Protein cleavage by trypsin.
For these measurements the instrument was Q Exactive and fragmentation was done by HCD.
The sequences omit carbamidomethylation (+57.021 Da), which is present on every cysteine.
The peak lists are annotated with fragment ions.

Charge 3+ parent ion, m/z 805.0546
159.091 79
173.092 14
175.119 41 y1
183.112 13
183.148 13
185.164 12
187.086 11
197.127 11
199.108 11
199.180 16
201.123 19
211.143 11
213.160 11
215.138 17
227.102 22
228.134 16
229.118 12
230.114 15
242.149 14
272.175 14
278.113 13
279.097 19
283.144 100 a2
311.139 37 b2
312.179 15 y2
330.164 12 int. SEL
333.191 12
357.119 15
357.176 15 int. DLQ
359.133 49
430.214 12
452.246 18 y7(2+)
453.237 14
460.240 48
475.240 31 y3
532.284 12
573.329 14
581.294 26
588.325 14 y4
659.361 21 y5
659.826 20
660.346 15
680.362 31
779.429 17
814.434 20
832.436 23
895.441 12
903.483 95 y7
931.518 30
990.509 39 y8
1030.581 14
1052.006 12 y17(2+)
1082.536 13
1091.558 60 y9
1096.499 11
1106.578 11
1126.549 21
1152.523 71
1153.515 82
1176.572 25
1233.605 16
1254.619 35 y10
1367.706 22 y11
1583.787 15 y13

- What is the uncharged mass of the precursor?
  First m/z − 1.00728, then × 3: 2412.142 Da.

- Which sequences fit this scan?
  FYYDLQSELYTSPFAIYHR
Confidence in the match: very high
Runners-up: none in contention

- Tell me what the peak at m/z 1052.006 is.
  m/z 1052.006 is identified as y17(2+), representing the last 17 residues (YDLQSELYTSPFAIYHR), charge 2+.

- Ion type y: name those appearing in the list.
  y1, y2, y3, y4, y5, y7, y8, y9, y10, y11, y13 and y17.

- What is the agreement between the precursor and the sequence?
  The computed m/z is 805.0548; the error is therefore -0.3 ppm.

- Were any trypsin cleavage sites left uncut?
  No missed sites.